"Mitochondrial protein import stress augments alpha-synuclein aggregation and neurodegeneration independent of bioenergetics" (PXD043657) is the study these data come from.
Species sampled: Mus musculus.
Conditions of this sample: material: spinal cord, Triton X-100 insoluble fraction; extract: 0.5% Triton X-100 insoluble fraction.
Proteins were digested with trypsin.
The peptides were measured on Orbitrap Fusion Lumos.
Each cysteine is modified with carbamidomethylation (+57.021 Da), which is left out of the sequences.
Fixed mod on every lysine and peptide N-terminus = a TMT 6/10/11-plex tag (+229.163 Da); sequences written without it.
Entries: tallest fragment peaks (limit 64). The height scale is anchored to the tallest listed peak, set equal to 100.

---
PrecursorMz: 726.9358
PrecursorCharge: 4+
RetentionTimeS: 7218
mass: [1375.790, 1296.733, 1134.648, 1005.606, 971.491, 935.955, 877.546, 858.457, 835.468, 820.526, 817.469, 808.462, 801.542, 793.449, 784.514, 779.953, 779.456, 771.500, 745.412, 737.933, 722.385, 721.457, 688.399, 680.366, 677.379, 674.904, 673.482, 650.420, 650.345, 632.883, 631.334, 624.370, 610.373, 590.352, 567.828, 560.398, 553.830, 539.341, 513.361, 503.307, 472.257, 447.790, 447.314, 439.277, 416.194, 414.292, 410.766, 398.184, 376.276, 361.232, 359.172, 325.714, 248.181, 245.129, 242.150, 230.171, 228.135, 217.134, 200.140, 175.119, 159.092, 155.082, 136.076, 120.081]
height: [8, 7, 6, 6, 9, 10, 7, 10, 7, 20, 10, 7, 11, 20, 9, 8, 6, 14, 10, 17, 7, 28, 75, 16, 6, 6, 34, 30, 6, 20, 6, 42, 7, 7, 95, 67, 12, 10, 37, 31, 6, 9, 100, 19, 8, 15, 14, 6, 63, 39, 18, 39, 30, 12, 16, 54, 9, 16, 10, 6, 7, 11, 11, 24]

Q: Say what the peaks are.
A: 120.081 = immonium F | 155.082 = int GP | 200.140 = int QV-CO | 217.134 = int PF-CO | 228.135 = int QV | 230.171 = whole tag | 242.150 = int LQ | 245.129 = int PF | 325.714 = b4++ | 359.172 = int PFN | 361.232 = b5++ | 376.276 = y1 | 410.766 = b6++ | 414.292 = b2 | 416.194 = int GPFN | 439.277 = b7++ | 447.314 = y2 | 472.257 = int PFNL | 503.307 = b8++ | 513.361 = b3 | 560.398 = y3 | 567.828 = b9++ | 624.370 = b10++ | 650.420 = b4 | 673.482 = y4 | 688.399 = b11++ | 721.457 = b5 | 737.933 = b12++ | 779.456 = b13-H2O++ | 779.953 = b13-H2O++ 13C | 784.514 = y5-NH3 | 801.542 = y5 | 808.462 = b14-NH3++ | 820.526 = b6 | 877.546 = b7 | 1005.606 = b8 | 1134.648 = b9 | 1375.790 = b11

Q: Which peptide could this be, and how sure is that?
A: AIVHAVGQELQVTGPFNLQLIAK
How sure: 0.99
Other contenders: nothing close

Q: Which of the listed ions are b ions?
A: b2, b3, b4, b5, b6, b7, b8, b9, b10, b11 and b12.

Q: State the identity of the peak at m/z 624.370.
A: m/z 624.370 represents b10++, namely the first 10 residues (AIVHAVGQEL), charge 2+.

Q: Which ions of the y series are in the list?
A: y1, y2, y3, y4 and y5.

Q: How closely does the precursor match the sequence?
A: The calculated m/z equals 726.9323; accordingly, the error equals +4.8 ppm.